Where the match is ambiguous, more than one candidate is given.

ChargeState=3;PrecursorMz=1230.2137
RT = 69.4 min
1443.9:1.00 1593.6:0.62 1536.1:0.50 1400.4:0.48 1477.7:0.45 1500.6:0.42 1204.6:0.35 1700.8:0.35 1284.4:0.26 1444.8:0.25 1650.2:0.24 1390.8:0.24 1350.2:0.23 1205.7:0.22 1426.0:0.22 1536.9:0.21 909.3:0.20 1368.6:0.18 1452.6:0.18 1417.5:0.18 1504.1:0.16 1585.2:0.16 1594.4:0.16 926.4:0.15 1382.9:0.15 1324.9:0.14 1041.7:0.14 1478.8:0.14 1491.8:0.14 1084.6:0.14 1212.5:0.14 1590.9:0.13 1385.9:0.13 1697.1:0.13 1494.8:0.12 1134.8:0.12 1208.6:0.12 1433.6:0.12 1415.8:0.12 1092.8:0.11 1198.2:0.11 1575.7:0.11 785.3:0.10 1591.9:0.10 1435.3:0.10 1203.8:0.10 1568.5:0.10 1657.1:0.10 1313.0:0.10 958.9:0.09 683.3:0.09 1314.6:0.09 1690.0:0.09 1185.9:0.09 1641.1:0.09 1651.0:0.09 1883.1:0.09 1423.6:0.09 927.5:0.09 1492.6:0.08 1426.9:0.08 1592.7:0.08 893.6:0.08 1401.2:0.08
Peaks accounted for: no assignments
Sequence: unknown
Measured neutral mass: 3687.619 Da

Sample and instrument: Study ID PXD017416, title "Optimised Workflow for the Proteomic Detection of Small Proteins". The sample is from Bacillus subtilis subsp. subtilis str. 168. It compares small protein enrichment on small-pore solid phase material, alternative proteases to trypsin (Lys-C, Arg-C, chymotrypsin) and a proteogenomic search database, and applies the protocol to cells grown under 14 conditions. Conditions of this sample: strain: 168 trp+; material: cells (intracellular proteins); extract: Arg-C digest; method: LTQ Orbitrap Elite, CID. Enzyme: trypsin. For these spectra the fragmentation method was CID. MS2 resolution: low (0.5 m/z tolerance).